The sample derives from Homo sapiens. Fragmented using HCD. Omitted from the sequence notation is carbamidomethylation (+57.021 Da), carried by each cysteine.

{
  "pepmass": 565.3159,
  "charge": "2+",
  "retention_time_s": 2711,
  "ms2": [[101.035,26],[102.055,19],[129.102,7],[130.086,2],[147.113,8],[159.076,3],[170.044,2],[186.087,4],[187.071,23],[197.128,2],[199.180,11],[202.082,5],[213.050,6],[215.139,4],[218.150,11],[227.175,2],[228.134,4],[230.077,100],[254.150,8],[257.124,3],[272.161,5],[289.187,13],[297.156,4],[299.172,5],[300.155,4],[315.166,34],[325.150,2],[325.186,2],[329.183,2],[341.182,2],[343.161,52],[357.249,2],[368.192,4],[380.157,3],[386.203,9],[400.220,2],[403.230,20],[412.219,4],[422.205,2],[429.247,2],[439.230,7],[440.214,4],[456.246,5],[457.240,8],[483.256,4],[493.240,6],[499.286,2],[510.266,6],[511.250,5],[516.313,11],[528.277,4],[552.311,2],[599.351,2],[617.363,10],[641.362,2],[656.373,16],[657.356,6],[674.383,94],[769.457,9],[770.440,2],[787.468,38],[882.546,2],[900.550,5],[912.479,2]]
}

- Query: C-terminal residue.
  Lysine [K].

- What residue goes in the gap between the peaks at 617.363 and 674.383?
  Measured gap 57.020 versus residue mass 57.021: a match to glycine (G).

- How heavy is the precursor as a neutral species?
  Result 1128.617 Da; calc: (m/z − 1.00728) × 2.

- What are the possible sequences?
  (carb)-GELIGTLNAAK, probability 0.99

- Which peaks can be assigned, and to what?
  147.113 -> y1, 218.150 -> y2, 289.187 -> y3, 403.230 -> y4, 516.313 -> y5, 617.363 -> y6, 674.383 -> y7, 787.468 -> y8, 900.550 -> y9, 101.035 -> b1, 230.077 -> b2, 343.161 -> b3, 456.246 -> b4, 912.479 -> b9, 129.102 -> y1-H2O, 130.086 -> y1-NH3, 272.161 -> y3-NH3, 386.203 -> y4-NH3, 499.286 -> y5-NH3, 599.351 -> y6-H2O, 656.373 -> y7-H2O, 657.356 -> y7-NH3, 329.183 -> y7-NH3^2, 769.457 -> y8-H2O, 770.440 -> y8-NH3, 882.546 -> y9-H2O, 325.150 -> b3-H2O, 202.082 -> a2, 315.166 -> a3, 159.076 -> internal GT, 186.087 -> internal NA, 197.128 -> internal TL-H2O, 199.180 -> internal LI-CO, 215.139 -> internal TL, 227.175 -> internal LI, 228.134 -> internal LN, 257.124 -> internal NAA, 299.172 -> internal LNA, 400.220 -> internal TLNA, 102.055 -> E immonium

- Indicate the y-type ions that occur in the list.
  y1, y2, y3, y4, y5, y6, y7, y8 and y9.

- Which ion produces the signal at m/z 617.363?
  Ion y6 is the peak at m/z 617.363: the last 6 residues (TLNAAK), charge 1+.

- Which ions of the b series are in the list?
  b1, b2, b3, b4 and b9.

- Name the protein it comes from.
  Triosephosphate isomerase (TPI1, P60174), residues 23 to 33.